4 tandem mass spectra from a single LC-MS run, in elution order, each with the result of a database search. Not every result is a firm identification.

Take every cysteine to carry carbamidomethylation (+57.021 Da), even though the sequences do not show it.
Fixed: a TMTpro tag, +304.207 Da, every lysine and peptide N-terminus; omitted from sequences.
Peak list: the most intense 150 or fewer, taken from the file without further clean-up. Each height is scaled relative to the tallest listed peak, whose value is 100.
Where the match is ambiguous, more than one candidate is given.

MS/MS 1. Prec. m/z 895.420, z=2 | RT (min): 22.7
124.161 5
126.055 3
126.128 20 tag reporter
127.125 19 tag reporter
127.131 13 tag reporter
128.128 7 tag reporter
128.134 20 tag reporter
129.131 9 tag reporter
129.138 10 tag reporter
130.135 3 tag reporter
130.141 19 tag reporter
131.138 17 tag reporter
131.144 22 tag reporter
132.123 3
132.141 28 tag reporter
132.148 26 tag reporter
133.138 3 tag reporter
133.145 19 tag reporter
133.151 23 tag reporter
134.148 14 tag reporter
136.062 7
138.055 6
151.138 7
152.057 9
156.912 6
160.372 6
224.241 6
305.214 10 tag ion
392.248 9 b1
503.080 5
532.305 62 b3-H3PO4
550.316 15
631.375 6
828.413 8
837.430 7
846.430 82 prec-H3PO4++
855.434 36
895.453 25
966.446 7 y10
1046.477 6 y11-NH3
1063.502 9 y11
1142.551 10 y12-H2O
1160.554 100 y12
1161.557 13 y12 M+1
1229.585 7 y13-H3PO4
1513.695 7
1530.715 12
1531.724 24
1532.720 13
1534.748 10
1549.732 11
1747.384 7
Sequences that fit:
1. SAS[Phospho]PPPATSSSSSSR 0.90
PTMs: phosphorylation on S3 | Protein match: Splicing factor, arginine/serine-rich 19 (SCAF1, Q9H7N4) | Residues: 612-626 | Species: Homo sapiens | Order not shown by the fragments: A2-S3, P6-R15

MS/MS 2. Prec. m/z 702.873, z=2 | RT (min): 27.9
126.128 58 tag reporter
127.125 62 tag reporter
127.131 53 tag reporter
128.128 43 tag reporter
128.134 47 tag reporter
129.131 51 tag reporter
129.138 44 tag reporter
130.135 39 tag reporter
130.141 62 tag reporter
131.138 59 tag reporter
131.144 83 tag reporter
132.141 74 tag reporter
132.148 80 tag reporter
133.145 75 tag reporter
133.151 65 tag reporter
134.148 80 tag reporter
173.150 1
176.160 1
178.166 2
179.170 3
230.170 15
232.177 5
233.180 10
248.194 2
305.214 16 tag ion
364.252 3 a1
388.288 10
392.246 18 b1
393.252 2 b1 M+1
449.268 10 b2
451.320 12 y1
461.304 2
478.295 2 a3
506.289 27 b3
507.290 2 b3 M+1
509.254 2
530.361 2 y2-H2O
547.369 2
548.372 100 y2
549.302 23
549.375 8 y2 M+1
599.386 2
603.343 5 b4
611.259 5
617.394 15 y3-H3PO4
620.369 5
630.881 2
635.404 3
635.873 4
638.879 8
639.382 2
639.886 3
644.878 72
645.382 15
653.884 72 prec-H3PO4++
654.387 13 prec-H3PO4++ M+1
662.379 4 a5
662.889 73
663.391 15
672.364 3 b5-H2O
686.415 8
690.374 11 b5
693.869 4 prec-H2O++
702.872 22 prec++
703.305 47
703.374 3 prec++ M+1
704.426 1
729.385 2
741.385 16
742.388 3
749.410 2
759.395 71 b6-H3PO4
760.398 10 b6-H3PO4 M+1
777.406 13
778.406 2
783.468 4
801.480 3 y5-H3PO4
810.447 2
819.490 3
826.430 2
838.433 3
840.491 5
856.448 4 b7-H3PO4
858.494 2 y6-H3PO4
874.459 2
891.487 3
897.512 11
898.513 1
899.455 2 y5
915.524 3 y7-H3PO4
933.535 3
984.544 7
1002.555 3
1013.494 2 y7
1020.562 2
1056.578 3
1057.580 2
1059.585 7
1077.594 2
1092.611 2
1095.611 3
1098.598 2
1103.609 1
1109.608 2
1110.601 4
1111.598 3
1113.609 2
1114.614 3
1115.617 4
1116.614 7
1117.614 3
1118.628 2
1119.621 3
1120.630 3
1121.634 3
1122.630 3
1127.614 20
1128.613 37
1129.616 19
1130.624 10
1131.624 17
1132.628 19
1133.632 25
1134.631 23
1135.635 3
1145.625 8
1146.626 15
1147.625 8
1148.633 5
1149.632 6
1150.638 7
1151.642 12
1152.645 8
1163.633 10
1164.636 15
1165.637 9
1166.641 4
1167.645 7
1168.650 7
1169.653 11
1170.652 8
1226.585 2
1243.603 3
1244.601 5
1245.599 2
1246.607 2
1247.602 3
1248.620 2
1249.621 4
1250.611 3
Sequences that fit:
1. SGGPSS[Phospho]PK 0.98
PTMs: phosphorylation on S6 | Protein match: 3'-5' RNA nuclease TATDN2 (TATDN2, Q93075) | Residues: 46-53 | Species: Homo sapiens | Order not shown by the fragments: none

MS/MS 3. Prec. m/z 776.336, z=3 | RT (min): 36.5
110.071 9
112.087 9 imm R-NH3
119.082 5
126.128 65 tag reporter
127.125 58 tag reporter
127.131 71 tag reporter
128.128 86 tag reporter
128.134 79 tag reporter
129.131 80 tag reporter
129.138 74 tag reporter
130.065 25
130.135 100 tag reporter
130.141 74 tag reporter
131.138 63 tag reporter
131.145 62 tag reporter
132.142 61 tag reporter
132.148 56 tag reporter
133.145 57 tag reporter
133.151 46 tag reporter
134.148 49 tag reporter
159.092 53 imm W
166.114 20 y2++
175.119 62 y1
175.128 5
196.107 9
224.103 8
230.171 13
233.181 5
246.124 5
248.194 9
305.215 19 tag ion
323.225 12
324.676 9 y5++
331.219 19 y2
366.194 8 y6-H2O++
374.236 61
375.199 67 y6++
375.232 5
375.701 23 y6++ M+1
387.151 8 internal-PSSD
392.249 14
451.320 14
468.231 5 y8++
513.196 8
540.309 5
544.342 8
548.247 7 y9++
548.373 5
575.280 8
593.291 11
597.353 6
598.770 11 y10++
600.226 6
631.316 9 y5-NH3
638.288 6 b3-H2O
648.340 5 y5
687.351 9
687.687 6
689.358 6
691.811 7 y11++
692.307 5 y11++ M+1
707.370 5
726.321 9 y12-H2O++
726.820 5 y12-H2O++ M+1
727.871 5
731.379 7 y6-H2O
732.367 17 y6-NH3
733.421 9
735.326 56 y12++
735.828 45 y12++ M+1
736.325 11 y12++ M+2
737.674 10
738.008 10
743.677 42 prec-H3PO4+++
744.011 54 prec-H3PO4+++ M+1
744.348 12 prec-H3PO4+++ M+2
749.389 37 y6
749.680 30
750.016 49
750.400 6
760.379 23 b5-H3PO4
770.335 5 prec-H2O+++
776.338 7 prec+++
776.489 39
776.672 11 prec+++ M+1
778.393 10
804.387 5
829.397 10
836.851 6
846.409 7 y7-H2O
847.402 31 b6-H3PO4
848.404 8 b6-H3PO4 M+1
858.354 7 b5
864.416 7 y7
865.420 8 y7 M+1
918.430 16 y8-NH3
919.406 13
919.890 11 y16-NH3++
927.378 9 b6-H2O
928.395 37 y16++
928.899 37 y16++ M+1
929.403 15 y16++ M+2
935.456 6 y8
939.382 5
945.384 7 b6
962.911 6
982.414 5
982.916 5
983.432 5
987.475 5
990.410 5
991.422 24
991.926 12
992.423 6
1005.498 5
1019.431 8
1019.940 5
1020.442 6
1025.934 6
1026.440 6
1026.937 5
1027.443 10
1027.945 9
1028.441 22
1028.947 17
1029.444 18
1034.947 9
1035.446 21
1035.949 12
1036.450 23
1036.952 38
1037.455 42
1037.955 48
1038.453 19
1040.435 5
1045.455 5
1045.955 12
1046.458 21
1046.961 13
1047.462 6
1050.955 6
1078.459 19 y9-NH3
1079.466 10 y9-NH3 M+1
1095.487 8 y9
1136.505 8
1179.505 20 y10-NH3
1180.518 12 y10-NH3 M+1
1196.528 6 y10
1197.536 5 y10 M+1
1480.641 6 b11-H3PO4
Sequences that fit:
1. S[Phospho]PSSDSWTCADTSTERR 0.98
PTMs: phosphorylation on S1 | Protein match: ADP-ribosylation factor GTPase-activating protein 1 (ARFGAP1, Q8N6T3) | Residues: 343-359 | Species: Homo sapiens | Order not shown by the fragments: P2-D5, S13-E15

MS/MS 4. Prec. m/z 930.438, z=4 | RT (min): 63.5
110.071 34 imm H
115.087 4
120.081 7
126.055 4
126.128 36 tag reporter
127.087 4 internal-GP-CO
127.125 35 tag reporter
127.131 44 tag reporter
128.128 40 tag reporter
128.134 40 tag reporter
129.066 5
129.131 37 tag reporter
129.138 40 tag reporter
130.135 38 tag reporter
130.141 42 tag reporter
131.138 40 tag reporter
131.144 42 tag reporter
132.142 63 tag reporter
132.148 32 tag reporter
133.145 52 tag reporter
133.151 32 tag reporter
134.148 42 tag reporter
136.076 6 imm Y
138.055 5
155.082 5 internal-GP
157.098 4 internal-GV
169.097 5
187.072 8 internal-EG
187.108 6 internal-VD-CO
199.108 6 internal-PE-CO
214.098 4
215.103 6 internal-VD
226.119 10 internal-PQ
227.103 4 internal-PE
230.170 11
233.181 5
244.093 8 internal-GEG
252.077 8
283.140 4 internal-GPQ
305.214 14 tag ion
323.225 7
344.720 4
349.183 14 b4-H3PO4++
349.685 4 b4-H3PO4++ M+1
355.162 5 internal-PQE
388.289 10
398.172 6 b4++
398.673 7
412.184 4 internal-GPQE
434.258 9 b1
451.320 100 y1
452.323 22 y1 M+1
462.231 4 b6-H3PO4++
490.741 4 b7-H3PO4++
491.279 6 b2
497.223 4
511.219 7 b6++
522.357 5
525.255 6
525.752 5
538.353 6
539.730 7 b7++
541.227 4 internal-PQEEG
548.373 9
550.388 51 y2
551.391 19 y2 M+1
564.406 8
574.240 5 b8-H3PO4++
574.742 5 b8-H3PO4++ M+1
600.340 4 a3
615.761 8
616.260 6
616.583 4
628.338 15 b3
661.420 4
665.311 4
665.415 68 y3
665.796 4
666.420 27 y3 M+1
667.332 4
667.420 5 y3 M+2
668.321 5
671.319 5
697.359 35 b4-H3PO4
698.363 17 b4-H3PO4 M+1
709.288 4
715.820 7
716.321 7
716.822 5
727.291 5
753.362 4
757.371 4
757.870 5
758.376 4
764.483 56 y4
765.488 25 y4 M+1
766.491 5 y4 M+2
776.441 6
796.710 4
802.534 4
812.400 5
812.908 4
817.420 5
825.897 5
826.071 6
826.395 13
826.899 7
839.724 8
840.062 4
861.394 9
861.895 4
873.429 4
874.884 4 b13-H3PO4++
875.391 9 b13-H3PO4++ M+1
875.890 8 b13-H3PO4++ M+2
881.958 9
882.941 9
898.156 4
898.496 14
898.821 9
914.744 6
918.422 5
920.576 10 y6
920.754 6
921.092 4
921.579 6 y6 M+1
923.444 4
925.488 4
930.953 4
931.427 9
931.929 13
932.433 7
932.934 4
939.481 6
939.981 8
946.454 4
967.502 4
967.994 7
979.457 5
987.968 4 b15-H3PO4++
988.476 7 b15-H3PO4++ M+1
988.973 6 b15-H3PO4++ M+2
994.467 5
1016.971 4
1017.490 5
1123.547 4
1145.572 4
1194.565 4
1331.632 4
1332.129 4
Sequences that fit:
1. EGHS[Phospho]PEGS[Phospho]TVTYHLLGPQEEGEGVVDVK 0.75
2. EGHS[Phospho]PEGSTVT[Phospho]YHLLGPQEEGEGVVDVK 0.05
3. EGHS[Phospho]PEGSTVTY[Phospho]HLLGPQEEGEGVVDVK 0.05
4. EGHS[Phospho]PEGST[Phospho]VTYHLLGPQEEGEGVVDVK 0.05
The doubt is over which residue is modified.
Protein match: Peroxisomal membrane protein PEX14 (PEX14, O75381) | Residues: 279-306 | Species: Homo sapiens

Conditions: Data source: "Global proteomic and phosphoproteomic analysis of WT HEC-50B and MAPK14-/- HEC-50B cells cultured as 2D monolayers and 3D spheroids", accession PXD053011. Species: Homo sapiens. CSK lysis, reduction/alkylation, LysC/trypsin digestion, TMTpro 16plex labelling, pooling, high pH reversed-phase fractionation, Fe-NTA phosphopeptide enrichment; nanoLC on Aurora C18, 100 min gradient, Orbitrap Exploris 480 turboTMTpro, HCD. Recorded for this sample: strain: HEC-50B; material: cells; time: 12 days culture; extract: phosphopeptides (Fe-NTA enrichment); mixed conditions: wild type and MAPK14 knockout, 2D monolayer and 3D spheroid; fraction: 4. The sample was digested using trypsin. Spectra were acquired by HCD fragmentation; the instrument was Orbitrap Exploris 480.